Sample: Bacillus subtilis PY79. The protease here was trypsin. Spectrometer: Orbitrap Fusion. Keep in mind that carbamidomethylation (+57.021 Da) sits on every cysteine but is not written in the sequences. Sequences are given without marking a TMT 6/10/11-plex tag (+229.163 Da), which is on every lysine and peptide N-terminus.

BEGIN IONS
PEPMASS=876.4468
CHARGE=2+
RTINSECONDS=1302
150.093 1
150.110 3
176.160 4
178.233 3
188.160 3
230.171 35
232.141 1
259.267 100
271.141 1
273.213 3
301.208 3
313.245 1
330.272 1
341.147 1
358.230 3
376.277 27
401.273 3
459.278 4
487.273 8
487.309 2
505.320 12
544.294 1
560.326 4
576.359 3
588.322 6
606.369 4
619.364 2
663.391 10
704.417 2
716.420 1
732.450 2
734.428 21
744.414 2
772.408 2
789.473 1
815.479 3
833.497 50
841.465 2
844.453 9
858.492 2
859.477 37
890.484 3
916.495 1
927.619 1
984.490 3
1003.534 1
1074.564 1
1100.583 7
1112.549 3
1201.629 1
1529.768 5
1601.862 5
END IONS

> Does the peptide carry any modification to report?
Affirmative: oxidation on M7.

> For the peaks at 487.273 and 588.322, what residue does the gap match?
The distance between the peaks is 101.049, which fits the residue mass of threonine (T), 101.048.

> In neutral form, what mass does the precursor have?
Neutral mass = 2 × (m/z − 1.00728) = 1750.879 Da.

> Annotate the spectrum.
376.277 y1 +K, 505.320 y2 +E, 576.359 y3 +A, 704.417 y4 +Q, 301.208 b1 +A, 358.230 b2 +G, 487.273 b3 +E, 588.322 b4 +T, 772.408 b6 +PS, 487.309 y2-H2O, 916.495 y6-CH4SO, 1003.534 y7-CH4SO, 1100.583 y8-CH4SO, 1201.629 y9-CH4SO, 984.490 b8-CH4SO, 1112.549 b9-CH4SO, 273.213 a1, 459.278 a3, 560.326 a4, 744.414 a6, 844.453 precursor-CH4SO^2, 230.171 cleaved tag

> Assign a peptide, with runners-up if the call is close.
AGETPSM[Oxidation]EQAEK 99%

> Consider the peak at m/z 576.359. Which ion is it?
Ion y3 is the peak at m/z 576.359: the last 3 residues (AEK), charge 1+.

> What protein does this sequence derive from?
Calcium-transporting ATPase (yloB, O34431), residues 512 to 523.

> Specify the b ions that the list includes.
b1, b2, b3, b4 and b6.